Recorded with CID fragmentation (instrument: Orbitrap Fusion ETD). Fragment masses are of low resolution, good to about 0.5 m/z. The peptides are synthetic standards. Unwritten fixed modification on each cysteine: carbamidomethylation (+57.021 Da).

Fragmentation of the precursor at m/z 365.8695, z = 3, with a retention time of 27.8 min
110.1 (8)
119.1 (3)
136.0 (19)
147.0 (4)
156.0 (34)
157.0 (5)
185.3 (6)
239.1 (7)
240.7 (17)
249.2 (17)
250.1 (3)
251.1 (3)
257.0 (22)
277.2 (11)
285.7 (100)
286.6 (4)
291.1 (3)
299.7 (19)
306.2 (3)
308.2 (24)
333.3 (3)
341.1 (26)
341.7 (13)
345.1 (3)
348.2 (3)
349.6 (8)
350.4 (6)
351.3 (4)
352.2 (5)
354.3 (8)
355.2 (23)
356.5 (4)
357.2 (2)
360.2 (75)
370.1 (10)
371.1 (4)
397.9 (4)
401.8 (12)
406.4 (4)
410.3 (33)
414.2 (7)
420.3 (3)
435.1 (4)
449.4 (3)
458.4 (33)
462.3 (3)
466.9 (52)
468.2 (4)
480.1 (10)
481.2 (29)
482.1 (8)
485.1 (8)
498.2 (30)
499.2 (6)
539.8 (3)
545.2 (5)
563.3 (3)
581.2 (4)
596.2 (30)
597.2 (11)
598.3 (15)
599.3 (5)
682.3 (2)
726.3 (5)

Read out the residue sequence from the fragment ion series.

The precursor sits at m/z 365.8695 with charge 3+, so the neutral mass is 1094.587 Da.

y series, read from the C-terminus, beginning at water plus a proton (19.018):
y1 156.0: +137.0 = H
y2 257.0: +101.0 = T
y3 370.1: +113.1 = L/I
y4 498.2: +128.1 = K/Q
y6 682.3: +184.1 = a gap that fits A + L/I, or P + S (order open)
The whole peptide (MH+) lies 413.3 above the last y ion, matching a gap (residues unknown)

Start at 1.007 (a proton) and follow the b series from the N-terminus:
b2 277.2: +276.2 = a gap that fits E + F, or E + M(+15.99), or L/I + Y (order open)
b3 414.2: +137.0 = H
b4 485.1: +70.9 = A
b5 598.3: +113.2 = L/I
b6 726.3: +128.0 = K/Q
MH+ less water exceeds the last b ion by 351.3, corresponding to a gap (residues unknown)

So far the sequence reads {276.2}HAL(K/Q)LTH, with masses in place of the unread parts. Read L as L or I.

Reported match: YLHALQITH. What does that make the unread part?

Gap 276.2 -> YL (276.147)
Total: 1094.587 Da calculated, 1094.587 Da from the precursor.

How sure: secure
Ion assignments:
mz,ion
156.0,y1
257.0,y2
370.1,y3
498.2,y4
682.3,y6
341.7,y6^2
410.3,y7^2
466.9,y8^2
277.2,b2
414.2,b3
485.1,b4
598.3,b5
299.7,b5^2
726.3,b6
420.3,b7^2
239.1,y2-H2O
352.2,y3-H2O
481.2,y4-NH3
240.7,y4-H2O^2
360.2,parent-H2O^3
110.1,H immonium
136.0,Y immonium
482.1,y4-NH3 isotope
499.2,y4 isotope
599.3,b5 isotope